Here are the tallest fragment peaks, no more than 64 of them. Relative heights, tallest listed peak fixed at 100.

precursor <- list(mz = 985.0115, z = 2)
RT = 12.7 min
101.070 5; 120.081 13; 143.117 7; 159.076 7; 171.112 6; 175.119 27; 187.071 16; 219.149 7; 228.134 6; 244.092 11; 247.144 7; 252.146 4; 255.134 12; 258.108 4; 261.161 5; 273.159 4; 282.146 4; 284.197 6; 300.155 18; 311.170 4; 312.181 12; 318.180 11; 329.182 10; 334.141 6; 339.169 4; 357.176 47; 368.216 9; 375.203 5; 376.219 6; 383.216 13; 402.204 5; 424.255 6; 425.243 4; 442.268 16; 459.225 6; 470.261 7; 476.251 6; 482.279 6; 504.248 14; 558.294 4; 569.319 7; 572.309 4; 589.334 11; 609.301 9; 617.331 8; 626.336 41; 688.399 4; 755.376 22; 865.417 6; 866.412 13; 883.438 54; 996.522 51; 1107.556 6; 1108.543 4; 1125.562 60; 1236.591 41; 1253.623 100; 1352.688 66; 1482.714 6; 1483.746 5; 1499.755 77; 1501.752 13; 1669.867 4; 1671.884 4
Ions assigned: y1 +R 175.119, y2 +H 312.181, y3 +A 383.216, y4 +V 482.279, y5 +S 569.319, y6 +G 626.336, y7 +E 755.376, y8 +Q 883.438, y9 +I 996.522, y10 +E 1125.562, y11 +Q 1253.623, y12 +V 1352.688, y13 +F 1499.755, y15 +GI 1669.867, b2 +GE 187.071, b3 +L 300.155, b4 +G 357.176, b5 +I 470.261, b6 +F 617.331, y8-H2O 865.417, y8-NH3 866.412, y10-H2O 1107.556, y10-NH3 1108.543, y11-NH3 1236.591, b3-H2O 282.146, b4-H2O 339.169, a2 159.076, a4 329.182, a5 442.268, a6 589.334, internal-LG-CO 143.117, internal-LG 171.112, internal-FV-CO 219.149, internal-VQ 228.134, internal-FV 247.144, internal-QE 258.108, internal-IF 261.161, internal-LGI 284.197, internal-GIF 318.180, internal-FVQ 375.203, internal-FVQE 504.248, Q immonium 101.070, F immonium 120.081
Suggested sequence: GELGIFVQEIQEGSVAHR (prob. 0.99)
Modified residues: none | Chemical formula: C86H137N25O28 | Calculated monoisotopic mass: 1968.0065 Da | Explained intensity: 87% | Cleavages seen: 16 of 17 | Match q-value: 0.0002 | Stretches of unproven order: G1-E2

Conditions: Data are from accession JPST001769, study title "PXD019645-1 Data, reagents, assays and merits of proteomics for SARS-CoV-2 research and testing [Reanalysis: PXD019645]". Cleavage enzyme: trypsin. The instrument was Orbitrap Fusion Lumos.